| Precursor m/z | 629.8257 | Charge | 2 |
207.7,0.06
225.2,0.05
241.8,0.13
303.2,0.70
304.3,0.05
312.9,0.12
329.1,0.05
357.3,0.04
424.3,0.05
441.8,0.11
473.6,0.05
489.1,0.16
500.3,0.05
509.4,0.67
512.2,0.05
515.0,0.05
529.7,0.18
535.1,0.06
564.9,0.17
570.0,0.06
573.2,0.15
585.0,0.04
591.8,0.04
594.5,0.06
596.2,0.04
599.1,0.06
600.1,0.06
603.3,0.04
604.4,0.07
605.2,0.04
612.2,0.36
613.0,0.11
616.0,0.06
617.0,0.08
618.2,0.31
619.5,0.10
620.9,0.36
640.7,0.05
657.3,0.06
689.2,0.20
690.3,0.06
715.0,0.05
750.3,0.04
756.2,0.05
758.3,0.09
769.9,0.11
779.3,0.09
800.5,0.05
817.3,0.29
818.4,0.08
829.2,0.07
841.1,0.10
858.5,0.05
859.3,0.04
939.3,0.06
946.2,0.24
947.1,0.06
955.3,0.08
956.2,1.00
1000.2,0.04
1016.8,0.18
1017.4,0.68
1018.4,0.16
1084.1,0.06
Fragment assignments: [(241.8, "b2"), (303.2, "y2"), (312.9, "b3"), (441.8, "b4"), (473.6, "y8^2+"), (489.1, "y4"), (509.4, "y9^2+"), (570.0, "b5"), (573.2, "y10^2+"), (600.1, "y5-H2O"), (618.2, "y5"), (620.9, "precursor-H2O^2+"), (689.2, "y6"), (690.3, "y6 isotope"), (817.3, "y7"), (818.4, "y7 isotope"), (841.1, "b8"), (939.3, "b9-NH3"), (946.2, "y8"), (947.1, "y8 isotope"), (956.2, "b9"), (1000.2, "y9-NH3"), (1017.4, "y9"), (1018.4, "y9 isotope"), (1084.1, "b10")]
Suggested sequence: LQAEQAEADKR, probability 0.99
Elemental formula: C51H87N17O20; Precursor mass error: +4.4 ppm; Explained intensity: 67%; Bonds covered: 10 of 10; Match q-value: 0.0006; Taxon: Trichococcus patagoniensis; Order taken from the database: none

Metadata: Sample source (organism): Trichococcus patagoniensis. Conditions of this sample: strain: DSM 18806T; material: cells; treatment: growth at 0 °C; extract: French press lysate, in-gel tryptic digest; fraction: gel slice d. Peptides were produced with trypsin as the protease. The instrument was LTQ Orbitrap, and the fragmentation method was CID. The fragment scans are low resolution (about ±0.5 m/z).